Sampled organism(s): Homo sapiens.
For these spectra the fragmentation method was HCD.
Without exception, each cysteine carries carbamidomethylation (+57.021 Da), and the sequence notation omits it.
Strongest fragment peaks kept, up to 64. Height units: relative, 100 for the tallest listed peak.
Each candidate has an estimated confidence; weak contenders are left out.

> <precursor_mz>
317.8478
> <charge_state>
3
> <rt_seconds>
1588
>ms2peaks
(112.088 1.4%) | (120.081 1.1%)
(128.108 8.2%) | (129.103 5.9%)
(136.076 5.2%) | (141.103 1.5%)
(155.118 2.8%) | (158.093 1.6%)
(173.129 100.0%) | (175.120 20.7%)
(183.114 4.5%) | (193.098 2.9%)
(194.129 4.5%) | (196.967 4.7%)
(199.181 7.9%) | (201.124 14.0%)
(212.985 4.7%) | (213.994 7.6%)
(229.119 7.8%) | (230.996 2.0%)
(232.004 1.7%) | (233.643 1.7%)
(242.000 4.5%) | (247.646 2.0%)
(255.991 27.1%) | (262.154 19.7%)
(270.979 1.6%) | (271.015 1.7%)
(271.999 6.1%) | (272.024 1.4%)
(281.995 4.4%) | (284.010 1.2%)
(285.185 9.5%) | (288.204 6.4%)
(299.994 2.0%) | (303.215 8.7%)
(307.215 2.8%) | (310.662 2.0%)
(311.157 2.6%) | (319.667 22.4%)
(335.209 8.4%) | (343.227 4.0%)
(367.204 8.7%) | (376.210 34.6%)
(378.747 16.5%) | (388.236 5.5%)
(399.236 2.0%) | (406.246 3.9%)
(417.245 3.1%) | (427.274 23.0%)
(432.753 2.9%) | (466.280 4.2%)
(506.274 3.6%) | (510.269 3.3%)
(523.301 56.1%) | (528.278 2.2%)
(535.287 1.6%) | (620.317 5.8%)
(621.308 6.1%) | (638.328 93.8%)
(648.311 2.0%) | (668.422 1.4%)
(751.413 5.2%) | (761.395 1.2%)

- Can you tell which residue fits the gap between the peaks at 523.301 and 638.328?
  For a gap of 115.027, the match is asparagine (N) with deamidation, with residue mass 115.027.

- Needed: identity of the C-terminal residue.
  Arginine [R].

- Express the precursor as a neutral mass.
  950.522 Da, i.e. (m/z − 1.00728) × 3.

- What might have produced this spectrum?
  SIIN(deam)GYKR (secure, 99%)

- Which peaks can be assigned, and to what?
  R-NH3 immonium = 112.088 | Y immonium = 136.076 | y1-NH3 = 158.093 | a2 = 173.129 | y1 = 175.120 | b2-H2O = 183.114 | b2 = 201.124 | internal-IN(deam) = 229.119 | y3^2 = 233.643 | y4^2 = 262.154 | y2 = 303.215 | y5-NH3^2 = 311.157 | y5^2 = 319.667 | y6^2 = 376.210 | y7^2 = 432.753 | y3 = 466.280 | y4-NH3 = 506.274 | y4 = 523.301 | y5-NH3 = 621.308 | y5 = 638.328 | y6 = 751.413

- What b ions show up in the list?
  b2.

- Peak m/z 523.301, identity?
  m/z 523.301 represents y4, namely the last 4 residues (GYKR), charge 1+.

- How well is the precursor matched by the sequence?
  With a calculated m/z of 317.8468, the error comes to +3.2 ppm.